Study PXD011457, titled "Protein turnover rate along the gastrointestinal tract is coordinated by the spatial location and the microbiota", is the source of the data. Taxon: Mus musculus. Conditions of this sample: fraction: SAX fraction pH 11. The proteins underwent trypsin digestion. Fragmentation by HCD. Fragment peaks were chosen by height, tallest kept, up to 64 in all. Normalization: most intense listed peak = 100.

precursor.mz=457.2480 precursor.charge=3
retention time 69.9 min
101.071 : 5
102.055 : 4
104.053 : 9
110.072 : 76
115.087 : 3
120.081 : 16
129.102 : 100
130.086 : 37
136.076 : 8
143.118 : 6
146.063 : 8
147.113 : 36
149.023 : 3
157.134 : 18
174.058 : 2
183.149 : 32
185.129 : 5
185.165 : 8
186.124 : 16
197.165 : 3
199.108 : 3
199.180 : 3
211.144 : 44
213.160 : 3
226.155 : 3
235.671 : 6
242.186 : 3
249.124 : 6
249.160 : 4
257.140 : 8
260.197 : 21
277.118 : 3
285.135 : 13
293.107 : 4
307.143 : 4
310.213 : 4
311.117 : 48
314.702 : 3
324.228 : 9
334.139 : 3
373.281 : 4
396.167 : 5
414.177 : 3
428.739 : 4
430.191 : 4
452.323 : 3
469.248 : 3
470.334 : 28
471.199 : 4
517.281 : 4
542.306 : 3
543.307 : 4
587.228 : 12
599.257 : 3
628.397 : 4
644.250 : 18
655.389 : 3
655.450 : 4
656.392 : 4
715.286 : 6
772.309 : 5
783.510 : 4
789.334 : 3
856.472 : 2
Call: [+42.0106]-MHFEGAGKPLIK, probability 99%
Mods: acetylation on the N-terminus
Elemental formula: C63H100N16O16S
Share of listed intensity explained: 84%
Stretches of unproven order: F3-E4
Explained peaks:
147.113  y1
260.197  y2
373.281  y3
470.334  y4
235.671  y4++
655.450  y6
783.510  y8
174.058  b1
311.117  b2
587.228  b4
644.250  b5
715.286  b6
772.309  b7
129.102  y1-H2O
130.086  y1-NH3
242.186  y2-H2O
452.323  y4-H2O
293.107  b2-H2O
146.063  a1
430.191  a3
183.149  int. PL-CO
186.124  int. GK
211.144  int. PL
226.155  int. KP
249.124  int. FE-CO
257.140  int. HF-CO
277.118  int. FE
285.135  int. HF
324.228  int. PLI
334.139  int. FEG
396.167  int. HFE-H2O
414.177  int. HFE
471.199  int. HFEG
102.055  imm. E
104.053  imm. M
110.072  imm. H
120.081  imm. F